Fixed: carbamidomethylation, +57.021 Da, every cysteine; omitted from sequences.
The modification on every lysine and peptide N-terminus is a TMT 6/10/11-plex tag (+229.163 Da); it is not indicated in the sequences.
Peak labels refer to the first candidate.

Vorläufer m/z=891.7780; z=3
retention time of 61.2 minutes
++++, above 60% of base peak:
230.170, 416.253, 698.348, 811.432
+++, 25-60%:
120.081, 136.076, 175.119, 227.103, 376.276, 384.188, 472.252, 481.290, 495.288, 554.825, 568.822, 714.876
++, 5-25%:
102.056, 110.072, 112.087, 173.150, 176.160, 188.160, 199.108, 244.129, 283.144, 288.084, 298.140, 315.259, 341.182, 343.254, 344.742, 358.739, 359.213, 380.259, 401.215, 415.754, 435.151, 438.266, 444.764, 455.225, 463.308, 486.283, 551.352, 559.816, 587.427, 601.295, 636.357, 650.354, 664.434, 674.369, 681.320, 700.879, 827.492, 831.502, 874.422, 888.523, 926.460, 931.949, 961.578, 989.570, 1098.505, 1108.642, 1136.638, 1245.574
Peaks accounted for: 175.119 (y1), 401.215 (y3), 472.252 (y4), 601.295 (y5), 698.348 (y6), 811.432 (y7), 926.460 (y8), 1098.505 (y10), 1245.574 (y11), 587.427 (b1), 358.739 (b2++), 831.502 (b3), 416.253 (b3++), 888.523 (b4), 444.764 (b4++), 989.570 (b5), 495.288 (b5++), 1136.638 (b6), 568.822 (b6++), 650.354 (b7++), 714.876 (b8++), 931.949 (b12++), 384.188 (y3-NH3), 455.225 (y4-NH3), 681.320 (y6-NH3), 486.283 (b5-H2O++), 559.816 (b6-H2O++), 961.578 (a5), 1108.642 (a6), 199.108 (int(PE-CO)), 227.103 (int(PE)), 288.084 (int(GDD)), 298.140 (int(PEA)), 435.151 (int(FGDD)), 102.056 (E immonium), 112.087 (R-NH3 immonium), 120.081 (F immonium), 136.076 (Y immonium), 230.170 (whole tag)
Matches:
1. KEDGTFYEFGDDIPEAPER	almost certain, 99%
Modified residues: only the fixed ones; Precursor mass error: +4.1 ppm; Share of listed intensity explained: 75%; Backbone bonds with an ion: 16 of 18; Stretches of unproven order: G10-D11, P17-E18

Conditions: Sample organism: Mus musculus. Sample details: material: skeletal muscle. Protease for the digest: trypsin. MS/MS acquired on Q Exactive HF.